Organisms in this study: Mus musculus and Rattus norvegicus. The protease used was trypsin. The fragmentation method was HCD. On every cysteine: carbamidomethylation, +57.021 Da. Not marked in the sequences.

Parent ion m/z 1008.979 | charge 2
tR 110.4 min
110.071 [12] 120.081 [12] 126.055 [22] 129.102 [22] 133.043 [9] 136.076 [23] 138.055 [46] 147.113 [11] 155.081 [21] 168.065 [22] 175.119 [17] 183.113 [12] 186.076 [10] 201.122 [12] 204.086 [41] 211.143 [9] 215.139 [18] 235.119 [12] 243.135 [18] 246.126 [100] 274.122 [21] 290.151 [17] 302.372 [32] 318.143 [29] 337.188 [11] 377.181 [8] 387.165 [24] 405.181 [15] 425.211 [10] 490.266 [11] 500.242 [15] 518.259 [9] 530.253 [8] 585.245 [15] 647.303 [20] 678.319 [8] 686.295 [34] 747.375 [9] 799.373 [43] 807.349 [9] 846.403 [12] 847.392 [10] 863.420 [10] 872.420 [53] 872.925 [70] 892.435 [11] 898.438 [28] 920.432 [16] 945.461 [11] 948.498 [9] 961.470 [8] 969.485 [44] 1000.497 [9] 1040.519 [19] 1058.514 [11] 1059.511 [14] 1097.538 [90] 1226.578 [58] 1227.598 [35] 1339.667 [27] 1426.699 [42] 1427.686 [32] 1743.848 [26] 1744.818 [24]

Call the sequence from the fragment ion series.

The neutral mass of the precursor (m/z 1008.979, 2+) is 2015.943 Da.

In the y series, reading runs from the C-terminus and begins at water plus a proton (19.018):
y1 175.119: +156.101 = R
y3 425.211: +250.092 = maybe S + Y; order not shown
y4 585.245: +160.034 = C(+57.02)
y5 686.295: +101.050 = T
y6 799.373: +113.078 = L/I
y7 898.438: +99.065 = V
y8 969.485: +71.047 = A
y9 1040.519: +71.034 = A
y10 1097.538: +57.019 = G
y11 1226.578: +129.040 = E
y12 1339.667: +113.089 = L/I
y13 1426.699: +87.032 = S
y 1743.848: +317.149 = residues not identified by this step
MH+ - last y ion: 273.10 = maybe C(+57.02) + L/I, or S + W; order not shown

b ladder, starting at 1.007 for a proton, read from the N-terminus:
b2 274.122: +273.115 = maybe C(+57.02) + L/I, or S + W; order not shown
b 920.432: +646.310 = residues not identified by this step

Reading, N- to C-terminus: <gap 273.115><gap 317.149>SLEGAAVLTC<gap 250.092>R (unresolved stretches are given as masses). Each L may be isoleucine.

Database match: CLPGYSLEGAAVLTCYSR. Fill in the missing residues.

- C[Carbamidomethyl]L: calculated 273.115, observed 273.115
- PGY: calculated 317.138, observed 317.149
- YS: calculated 250.095, observed 250.092
Its calculated mass is 2015.944 Da, and the precursor gives 2015.943.

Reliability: 0.99
Annotated peaks:
133.043  a1
136.076  imm Y
155.081  int(PG)
175.119  y1
183.113  int(SL-H2O)
201.122  int(SL)
211.143  int(LP)
215.139  int(LT)
243.135  int(LE)
246.126  a2
274.122  b2
318.143  int(PGY)
405.181  int(PGYS)
425.211  y3
518.259  int(PGYSL)
585.245  y4
647.303  int(PGYSLE)
686.295  y5
799.373  y6
863.420  y16-H2O++
872.420  y16++
872.925  y16++ iso1
892.435  a8
898.438  y7
920.432  b8
969.485  y8
1040.519  y9
1097.538  y10
1226.578  y11
1227.598  y11 iso1
1339.667  y12
1426.699  y13
1427.686  y13 iso1
1743.848  y16